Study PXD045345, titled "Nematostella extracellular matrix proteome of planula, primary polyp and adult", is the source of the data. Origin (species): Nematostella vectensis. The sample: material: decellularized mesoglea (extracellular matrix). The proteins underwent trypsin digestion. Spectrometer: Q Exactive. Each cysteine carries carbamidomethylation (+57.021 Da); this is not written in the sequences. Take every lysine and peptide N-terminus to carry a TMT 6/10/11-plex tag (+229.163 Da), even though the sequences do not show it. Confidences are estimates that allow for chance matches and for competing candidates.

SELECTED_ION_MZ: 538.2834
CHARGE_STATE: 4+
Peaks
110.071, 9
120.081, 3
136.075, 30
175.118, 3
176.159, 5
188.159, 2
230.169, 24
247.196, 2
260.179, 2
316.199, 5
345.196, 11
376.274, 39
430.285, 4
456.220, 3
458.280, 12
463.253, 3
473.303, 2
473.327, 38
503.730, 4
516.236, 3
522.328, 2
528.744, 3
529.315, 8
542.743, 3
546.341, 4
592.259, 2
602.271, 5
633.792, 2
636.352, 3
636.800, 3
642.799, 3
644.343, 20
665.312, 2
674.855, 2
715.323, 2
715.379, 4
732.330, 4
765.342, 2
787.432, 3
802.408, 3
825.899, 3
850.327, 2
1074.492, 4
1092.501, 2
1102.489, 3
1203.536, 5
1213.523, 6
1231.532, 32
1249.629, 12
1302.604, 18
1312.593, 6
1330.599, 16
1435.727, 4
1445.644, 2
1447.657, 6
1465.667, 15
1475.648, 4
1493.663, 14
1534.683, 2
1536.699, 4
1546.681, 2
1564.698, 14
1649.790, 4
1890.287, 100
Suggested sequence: DIADASVYEVYALPK + a calcium ion in place of two protons (+37.947 Da) (site open), good
Species: Nematostella vectensis; Measured neutral mass: 2149.104 Da
Annotated peaks:
376.274 y1
473.327 y2
1231.532 b9
136.075 Y immonium
230.169 cleaved tag
644.343 b4
1302.604 a10
1330.599 b10
1465.667 a11
1564.698 b12
1493.663 b11
458.280 b2
1249.629 y8
345.196 b1
529.315 b3
1213.523 b9-18
1312.593 b10-18
1203.536 a9
1475.648 b11-18
1536.699 a12
715.379 b5
430.285 a2
1435.727 y10
802.408 b6
1546.681 b12-18
674.855 y9^2+